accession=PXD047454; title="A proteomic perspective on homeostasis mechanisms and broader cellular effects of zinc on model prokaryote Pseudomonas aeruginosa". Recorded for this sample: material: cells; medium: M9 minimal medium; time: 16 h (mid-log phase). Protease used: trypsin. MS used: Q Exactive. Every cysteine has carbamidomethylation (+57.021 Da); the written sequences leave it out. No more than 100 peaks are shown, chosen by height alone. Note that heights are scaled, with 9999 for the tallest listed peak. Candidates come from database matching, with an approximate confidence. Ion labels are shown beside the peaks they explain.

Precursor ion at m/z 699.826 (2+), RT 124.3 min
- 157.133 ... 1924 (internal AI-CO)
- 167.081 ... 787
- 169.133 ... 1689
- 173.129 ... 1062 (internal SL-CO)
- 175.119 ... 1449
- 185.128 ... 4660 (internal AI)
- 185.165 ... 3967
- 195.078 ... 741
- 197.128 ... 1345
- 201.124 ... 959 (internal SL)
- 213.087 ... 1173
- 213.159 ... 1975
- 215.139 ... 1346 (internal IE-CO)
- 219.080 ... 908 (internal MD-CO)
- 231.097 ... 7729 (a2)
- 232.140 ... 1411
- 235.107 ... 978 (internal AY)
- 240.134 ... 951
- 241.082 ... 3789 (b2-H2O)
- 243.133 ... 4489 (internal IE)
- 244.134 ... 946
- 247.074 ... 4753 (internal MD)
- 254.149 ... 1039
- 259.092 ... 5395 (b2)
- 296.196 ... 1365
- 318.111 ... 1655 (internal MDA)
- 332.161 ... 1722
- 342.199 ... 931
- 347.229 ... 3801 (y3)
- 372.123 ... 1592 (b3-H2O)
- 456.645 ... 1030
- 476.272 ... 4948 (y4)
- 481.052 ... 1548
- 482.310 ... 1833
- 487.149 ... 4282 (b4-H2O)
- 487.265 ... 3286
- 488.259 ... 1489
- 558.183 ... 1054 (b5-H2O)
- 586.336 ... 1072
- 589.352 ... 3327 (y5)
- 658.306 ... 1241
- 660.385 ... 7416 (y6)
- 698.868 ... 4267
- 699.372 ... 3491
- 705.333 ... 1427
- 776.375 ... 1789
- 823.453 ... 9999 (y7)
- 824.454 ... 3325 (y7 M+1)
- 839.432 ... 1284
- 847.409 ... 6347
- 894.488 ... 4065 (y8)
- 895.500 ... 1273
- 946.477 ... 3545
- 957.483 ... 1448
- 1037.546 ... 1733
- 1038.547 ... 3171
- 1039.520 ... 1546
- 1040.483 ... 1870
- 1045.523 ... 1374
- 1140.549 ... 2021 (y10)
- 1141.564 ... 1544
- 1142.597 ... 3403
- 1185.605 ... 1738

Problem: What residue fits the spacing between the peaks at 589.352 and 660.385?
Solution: Subtraction gives 71.033, which matches the residue mass of alanine (A) (71.037).

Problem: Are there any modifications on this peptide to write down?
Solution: No reportable modification.

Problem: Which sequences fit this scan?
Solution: EEMDAYAIESLK
Chance of being right: 99%
Next best: none

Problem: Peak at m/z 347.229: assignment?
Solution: Ion: y3. m/z: 347.229. Corresponds to the last 3 residues (SLK), charge 1+.